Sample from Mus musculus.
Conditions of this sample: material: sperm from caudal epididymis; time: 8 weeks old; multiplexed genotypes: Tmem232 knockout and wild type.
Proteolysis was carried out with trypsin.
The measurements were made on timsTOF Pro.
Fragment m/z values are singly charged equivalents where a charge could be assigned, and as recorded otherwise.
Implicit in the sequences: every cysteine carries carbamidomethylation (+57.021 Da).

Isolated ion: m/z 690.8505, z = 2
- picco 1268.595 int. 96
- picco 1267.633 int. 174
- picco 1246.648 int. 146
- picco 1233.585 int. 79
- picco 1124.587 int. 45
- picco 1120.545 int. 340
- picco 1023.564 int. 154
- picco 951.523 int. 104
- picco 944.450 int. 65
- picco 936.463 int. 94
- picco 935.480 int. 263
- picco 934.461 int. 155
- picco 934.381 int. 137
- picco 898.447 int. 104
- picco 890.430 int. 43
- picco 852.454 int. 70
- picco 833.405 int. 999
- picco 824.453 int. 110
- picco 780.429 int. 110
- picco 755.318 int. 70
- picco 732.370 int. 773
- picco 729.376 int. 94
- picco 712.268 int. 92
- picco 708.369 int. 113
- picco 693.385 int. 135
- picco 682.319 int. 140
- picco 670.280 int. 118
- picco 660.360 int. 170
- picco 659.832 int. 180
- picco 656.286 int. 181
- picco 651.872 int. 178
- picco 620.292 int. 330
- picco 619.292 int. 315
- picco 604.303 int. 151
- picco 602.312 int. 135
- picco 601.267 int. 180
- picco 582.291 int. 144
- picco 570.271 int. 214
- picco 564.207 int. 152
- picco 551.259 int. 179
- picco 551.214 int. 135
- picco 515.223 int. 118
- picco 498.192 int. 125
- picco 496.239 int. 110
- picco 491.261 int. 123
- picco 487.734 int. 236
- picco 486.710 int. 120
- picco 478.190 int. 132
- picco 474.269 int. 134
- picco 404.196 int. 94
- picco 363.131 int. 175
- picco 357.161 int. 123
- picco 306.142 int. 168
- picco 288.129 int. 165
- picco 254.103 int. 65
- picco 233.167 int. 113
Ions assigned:
- 404.196: y3
- 619.292: y5
- 732.370: y6
- 833.405: y7
- 934.461: y8
- 1120.545: y9
- 1267.633: y10
- 515.223: y4-17
- 601.267: y5-18
- 233.167: a2
Likeliest peptide: IFWTTLSQCPK (99%)
Calculated mass: 1379.6908 Da; Mass error: -3.1 ppm; Backbone bonds with an ion: 7 of 10; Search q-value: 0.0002; Taxon: Mus musculus; Neutral mass: 1379.686 Da; Residues whose order the peaks leave open: S7-Q8, C9-K11